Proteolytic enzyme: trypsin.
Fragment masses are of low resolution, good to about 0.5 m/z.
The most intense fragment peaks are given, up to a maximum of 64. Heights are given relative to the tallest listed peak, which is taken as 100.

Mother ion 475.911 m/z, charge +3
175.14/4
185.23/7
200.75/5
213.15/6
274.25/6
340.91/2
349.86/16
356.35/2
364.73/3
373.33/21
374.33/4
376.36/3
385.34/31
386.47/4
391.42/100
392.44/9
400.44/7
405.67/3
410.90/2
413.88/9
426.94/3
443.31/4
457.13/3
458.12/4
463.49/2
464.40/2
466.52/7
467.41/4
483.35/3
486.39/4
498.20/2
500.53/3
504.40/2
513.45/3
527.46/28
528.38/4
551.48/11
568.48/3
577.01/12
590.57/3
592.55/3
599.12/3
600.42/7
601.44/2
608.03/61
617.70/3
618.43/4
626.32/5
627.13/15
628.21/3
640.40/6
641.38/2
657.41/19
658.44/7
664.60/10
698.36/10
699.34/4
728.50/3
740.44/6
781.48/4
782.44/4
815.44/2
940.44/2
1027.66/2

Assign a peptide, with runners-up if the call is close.
1. HMASAEAAGNIVVR (prob. 99%)

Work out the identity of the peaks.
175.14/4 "y1"
185.23/7 "unknown"
200.75/5 "unknown"
213.15/6 "unknown"
274.25/6 "y2"
340.91/2 "unknown"
349.86/16 "b7++"
356.35/2 "unknown"
364.73/3 "y7++"
373.33/21 "y3"
374.33/4 "y3 iso1"
376.36/3 "unknown"
385.34/31 "b8++"
386.47/4 "unknown"
391.42/100 "y8-H2O++"
392.44/9 "unknown"
400.44/7 "y8++"
405.67/3 "unknown"
410.90/2 "unknown"
413.88/9 "b9++"
426.94/3 "unknown"
443.31/4 "unknown"
457.13/3 "unknown"
458.12/4 "unknown"
463.49/2 "unknown"
464.40/2 "unknown"
466.52/7 "unknown"
467.41/4 "unknown"
483.35/3 "unknown"
486.39/4 "y4"
498.20/2 "b5"
500.53/3 "unknown"
504.40/2 "unknown"
513.45/3 "unknown"
527.46/28 "b11++"
528.38/4 "unknown"
551.48/11 "unknown"
568.48/3 "unknown"
577.01/12 "b12++"
590.57/3 "unknown"
592.55/3 "unknown"
599.12/3 "unknown"
600.42/7 "y5"
601.44/2 "y5 iso1"
608.03/61 "unknown"
617.70/3 "unknown"
618.43/4 "unknown"
626.32/5 "b13++"
627.13/15 "unknown"
628.21/3 "unknown"
640.40/6 "y6-NH3"
641.38/2 "y6-NH3 iso1"
657.41/19 "y6"
658.44/7 "y6 iso1"
664.60/10 "unknown"
698.36/10 "b7"
699.34/4 "b7 iso1"
728.50/3 "y7"
740.44/6 "unknown"
781.48/4 "unknown"
782.44/4 "unknown"
815.44/2 "unknown"
940.44/2 "b10"
1027.66/2 "unknown"

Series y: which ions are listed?
y1, y2, y3, y4, y5, y6, y7 and y8.

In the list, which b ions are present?
b5, b7, b8, b9, b10, b11, b12 and b13.

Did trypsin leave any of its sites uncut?
No, none.

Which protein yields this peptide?
Uncharacterized protein (CHLRE_02g111800v5, A0A2K3E312), residues 122 to 135.